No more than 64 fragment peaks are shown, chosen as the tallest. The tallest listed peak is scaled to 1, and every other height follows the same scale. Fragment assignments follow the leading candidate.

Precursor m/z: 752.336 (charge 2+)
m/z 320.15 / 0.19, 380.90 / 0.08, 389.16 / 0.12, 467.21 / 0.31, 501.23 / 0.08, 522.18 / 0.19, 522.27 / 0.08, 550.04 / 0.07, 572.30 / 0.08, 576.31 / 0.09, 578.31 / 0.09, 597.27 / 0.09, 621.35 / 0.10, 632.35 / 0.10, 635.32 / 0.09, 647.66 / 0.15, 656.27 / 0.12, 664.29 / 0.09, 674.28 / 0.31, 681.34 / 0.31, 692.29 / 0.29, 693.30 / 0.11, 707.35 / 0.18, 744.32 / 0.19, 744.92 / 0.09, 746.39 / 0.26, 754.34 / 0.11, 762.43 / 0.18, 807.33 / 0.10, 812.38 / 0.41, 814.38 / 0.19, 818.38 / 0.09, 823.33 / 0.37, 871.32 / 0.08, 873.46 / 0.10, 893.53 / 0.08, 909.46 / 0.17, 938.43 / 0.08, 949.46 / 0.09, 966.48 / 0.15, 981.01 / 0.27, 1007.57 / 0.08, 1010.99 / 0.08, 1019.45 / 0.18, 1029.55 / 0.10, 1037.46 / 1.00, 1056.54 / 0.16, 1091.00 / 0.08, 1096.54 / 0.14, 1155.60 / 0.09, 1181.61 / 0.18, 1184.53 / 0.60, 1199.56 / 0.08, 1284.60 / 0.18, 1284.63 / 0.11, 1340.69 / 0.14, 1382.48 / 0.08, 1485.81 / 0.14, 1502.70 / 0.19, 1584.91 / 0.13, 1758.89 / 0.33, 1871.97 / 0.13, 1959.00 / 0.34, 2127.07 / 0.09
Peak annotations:
* 320.15 = y3
* 467.21 = y4
* 522.18 = b5
* 674.28 = b7-H2O
* 681.34 = y5
* 692.29 = b7
* 812.38 = y6
* 823.33 = b8
* 1019.45 = b9-H2O
* 1037.46 = b9
* 1184.53 = b10
Top hit: SMSTDGLMK(hib)FVDS (confidence 40%); alternatively none of these (confidence 60%)
Precursor neutral mass: 1502.657 Da

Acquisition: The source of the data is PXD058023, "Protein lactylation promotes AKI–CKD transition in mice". The biological material was derived from Mus musculus. Conditions of this sample: material: kidney. Digestion enzyme: trypsin. Measurements were performed with timsTOF Pro as the instrument. Charge deconvolution was applied to those fragments whose charge was readable.